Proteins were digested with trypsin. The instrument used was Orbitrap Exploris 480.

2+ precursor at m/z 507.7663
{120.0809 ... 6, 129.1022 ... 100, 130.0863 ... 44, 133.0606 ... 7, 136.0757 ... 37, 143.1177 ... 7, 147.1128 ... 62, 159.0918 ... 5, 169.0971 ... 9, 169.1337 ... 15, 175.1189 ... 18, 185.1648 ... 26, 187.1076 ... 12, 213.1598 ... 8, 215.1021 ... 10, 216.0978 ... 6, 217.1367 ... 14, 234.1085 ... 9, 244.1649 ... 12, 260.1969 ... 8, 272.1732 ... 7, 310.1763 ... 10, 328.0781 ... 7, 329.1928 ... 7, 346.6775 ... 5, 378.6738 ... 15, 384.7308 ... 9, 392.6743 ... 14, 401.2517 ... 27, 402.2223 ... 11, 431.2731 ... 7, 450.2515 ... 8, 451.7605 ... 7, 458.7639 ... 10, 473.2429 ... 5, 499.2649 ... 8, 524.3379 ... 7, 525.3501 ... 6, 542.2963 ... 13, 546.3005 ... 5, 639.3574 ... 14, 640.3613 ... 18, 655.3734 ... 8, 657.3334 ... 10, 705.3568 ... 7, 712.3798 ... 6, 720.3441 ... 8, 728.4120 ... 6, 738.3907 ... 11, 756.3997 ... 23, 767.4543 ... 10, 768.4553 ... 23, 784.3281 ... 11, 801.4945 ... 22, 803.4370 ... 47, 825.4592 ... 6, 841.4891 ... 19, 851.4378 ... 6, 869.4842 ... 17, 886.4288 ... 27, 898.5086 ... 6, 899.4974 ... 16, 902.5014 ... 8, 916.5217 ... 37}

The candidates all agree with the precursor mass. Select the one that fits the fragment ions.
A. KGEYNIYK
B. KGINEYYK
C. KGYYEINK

KGINEYYK, candidate B. Matches (b and y ions) = 4 for A, 6 for B and 2 for C.

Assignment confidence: 99%
Interpreted peaks:
| m/z | ion |
|---|---|
| 129.1022 | y1-H2O |
| 130.0863 | y1-NH3 |
| 136.0757 | immonium Y |
| 147.1128 | y1 |
| 169.0971 | b2-NH3 |
| 310.1763 | y2 |
| 473.2429 | y3 |
| 542.2963 | b5 |
| 705.3568 | b6 |
| 886.4288 | y7 |
Apparently also in the isolation window: VDGNRITIK, charge 2, m/z 508.30; its peaks: b2 215.1021, y2 260.1969, b7 756.3997, y7 801.4945, b8 869.4842, y8 916.5217